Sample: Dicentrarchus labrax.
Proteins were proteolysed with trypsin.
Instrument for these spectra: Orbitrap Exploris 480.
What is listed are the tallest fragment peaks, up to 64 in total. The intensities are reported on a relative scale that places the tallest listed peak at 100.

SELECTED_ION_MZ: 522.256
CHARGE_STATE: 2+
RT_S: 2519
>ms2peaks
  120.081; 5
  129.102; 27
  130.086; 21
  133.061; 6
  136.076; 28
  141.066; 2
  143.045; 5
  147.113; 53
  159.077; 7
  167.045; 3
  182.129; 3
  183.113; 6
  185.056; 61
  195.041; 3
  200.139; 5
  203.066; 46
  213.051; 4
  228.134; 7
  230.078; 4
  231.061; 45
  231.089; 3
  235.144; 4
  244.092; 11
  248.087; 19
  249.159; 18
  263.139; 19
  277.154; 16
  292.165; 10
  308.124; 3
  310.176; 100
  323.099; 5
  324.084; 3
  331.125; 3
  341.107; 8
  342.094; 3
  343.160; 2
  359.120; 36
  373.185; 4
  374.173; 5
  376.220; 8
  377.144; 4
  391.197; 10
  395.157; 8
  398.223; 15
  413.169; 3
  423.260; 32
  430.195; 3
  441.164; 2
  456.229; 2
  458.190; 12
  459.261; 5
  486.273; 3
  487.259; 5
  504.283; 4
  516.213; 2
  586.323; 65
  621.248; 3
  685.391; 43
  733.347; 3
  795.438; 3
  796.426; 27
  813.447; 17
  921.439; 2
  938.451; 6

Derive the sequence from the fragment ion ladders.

Precursor: m/z 522.256; charge: 2+; neutral mass: 1042.497 Da.

The y series is read from the C-terminus and starts from water plus a proton (19.018):
y1 147.113: +128.095 = K
y2 310.176: +163.063 = Y
y3 423.260: +113.084 = L/I
y4 586.323: +163.063 = Y
y5 685.391: +99.068 = V
y6 813.447: +128.056 = Q
Going from the last y ion to the whole peptide (MH+): 230.06 = perhaps D + D

b series, reading in from the N-terminus, initial value a proton (1.007):
b2 231.061: +230.054 = perhaps D + D
b3 359.120: +128.059 = Q
b4 458.190: +99.070 = V
b5 621.248: +163.058 = Y
The whole peptide (MH+ - H2O) lies 404.25 above the last b ion, matching a stretch of undetermined residues

Sequence with mass gaps: <230.054>QVYLYK. L = Leu or Ile.

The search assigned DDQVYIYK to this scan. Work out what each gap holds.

Gap 230.054 -> DD (230.054)
Calculated mass 1042.497 Da; observed 1042.497 Da.

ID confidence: almost certain, 99%
Fragment matches: 129.102 = y1-H2O; 130.086 = y1-NH3; 136.076 = immonium Y; 147.113 = y1; 200.139 = internal QV-CO; 203.066 = a2; 213.051 = b2-H2O; 228.134 = internal QV; 231.061 = b2; 235.144 = internal VY-CO; 244.092 = internal DQ; 249.159 = internal YI-CO; 263.139 = internal VY; 277.154 = internal YI; 292.165 = y2-H2O; 310.176 = y2; 331.125 = a3; 341.107 = b3-H2O; 342.094 = b3-NH3; 343.160 = internal DQV; 359.120 = b3; 376.220 = internal VYI; 391.197 = internal QVY; 423.260 = y3; 430.195 = a4; 441.164 = b4-NH3; 456.229 = y7-NH3++; 458.190 = b4; 504.283 = internal QVYI; 586.323 = y4; 621.248 = b5; 685.391 = y5; 796.426 = y6-NH3; 813.447 = y6